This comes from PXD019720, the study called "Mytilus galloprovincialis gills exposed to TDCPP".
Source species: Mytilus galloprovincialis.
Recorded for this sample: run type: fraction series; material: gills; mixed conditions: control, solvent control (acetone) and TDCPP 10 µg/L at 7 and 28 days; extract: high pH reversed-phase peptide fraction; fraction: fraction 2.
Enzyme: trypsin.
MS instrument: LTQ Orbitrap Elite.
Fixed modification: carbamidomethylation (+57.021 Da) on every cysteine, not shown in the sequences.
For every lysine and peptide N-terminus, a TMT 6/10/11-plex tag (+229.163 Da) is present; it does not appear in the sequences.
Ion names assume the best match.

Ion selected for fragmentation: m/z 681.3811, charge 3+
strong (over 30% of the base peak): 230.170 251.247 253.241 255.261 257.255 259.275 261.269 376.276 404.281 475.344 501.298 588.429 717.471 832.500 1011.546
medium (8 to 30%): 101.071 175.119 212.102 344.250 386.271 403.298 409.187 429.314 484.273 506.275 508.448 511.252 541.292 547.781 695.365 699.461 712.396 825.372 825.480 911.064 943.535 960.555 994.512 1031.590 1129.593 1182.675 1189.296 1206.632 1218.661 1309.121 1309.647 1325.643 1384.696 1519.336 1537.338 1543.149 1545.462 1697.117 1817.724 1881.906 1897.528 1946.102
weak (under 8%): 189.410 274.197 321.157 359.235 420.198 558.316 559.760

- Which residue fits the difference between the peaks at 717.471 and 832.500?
  Gap: 115.029 | Match: aspartate (D) | Residue mass: 115.027

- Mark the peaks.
  y2: 475.344
y1: 376.276
b2: 501.298
y5: 832.500
b8: 1011.546
y4: 717.471
y3: 588.429
whole tag: 230.170
y7: 1031.590
y6: 960.555
b2-NH3: 484.273
y6-NH3: 943.535
Q immonium: 101.071
b5-NH3: 695.365
b1: 386.271
b8-NH3: 994.512
y4-H2O: 699.461
y8-NH3: 1129.593
b6: 825.480
GPG internal: 212.102
b5: 712.396
b3-NH3: 541.292
b8^2: 506.275
b3: 558.316
y4^2: 359.235

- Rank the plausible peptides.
  RN(+0.98)GPGLADAQDEIVK 99%

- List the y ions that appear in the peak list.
  y1, y2, y3, y4, y5, y6 and y7.

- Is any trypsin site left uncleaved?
  1 (after R1).

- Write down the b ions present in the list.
  b1, b2, b3, b5, b6 and b8.

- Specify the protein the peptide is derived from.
  Mitochondria-eating protein (MGAL_10B062351, A0A8B6E895), residues 239 to 253.